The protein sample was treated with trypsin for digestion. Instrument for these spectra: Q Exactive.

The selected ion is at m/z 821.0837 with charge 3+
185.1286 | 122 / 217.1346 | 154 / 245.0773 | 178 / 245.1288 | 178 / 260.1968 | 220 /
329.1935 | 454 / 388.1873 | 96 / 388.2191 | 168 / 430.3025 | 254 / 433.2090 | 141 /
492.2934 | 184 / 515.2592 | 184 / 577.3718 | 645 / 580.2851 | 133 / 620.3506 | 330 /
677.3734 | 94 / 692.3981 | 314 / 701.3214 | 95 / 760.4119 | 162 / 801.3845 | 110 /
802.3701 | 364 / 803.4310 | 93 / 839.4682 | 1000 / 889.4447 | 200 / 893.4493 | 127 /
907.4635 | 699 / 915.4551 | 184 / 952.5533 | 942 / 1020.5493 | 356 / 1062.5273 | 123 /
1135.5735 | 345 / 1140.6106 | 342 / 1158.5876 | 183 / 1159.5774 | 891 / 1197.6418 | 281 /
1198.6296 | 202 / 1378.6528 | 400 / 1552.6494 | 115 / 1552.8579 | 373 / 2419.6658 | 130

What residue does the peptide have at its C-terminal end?
Lysine [K].

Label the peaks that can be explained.
185.1286: int. LA, 245.0773: int. DE, 260.1968: y2+, 430.3025: y4+, 433.2090: int. DFGI, 492.2934: b5+, 577.3718: y5+, 620.3506: b6+, 677.3734: b7+, 692.3981: y6+, 760.4119: b8-H2O+, 839.4682: y7+, 889.4447: b9-H2O+, 907.4635: b9+, 952.5533: y8+, 1020.5493: b10+, 1135.5735: b11+, 1140.6106: y10+, 1197.6418: y11+, 1378.6528: b14+

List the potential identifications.
VLAHAQGTELDEGGMLFDFGILK (almost certain, 99%)

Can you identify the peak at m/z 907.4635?
The signal at m/z 907.4635 corresponds to b9+, namely the first 9 residues (VLAHAQGTE), charge 1+.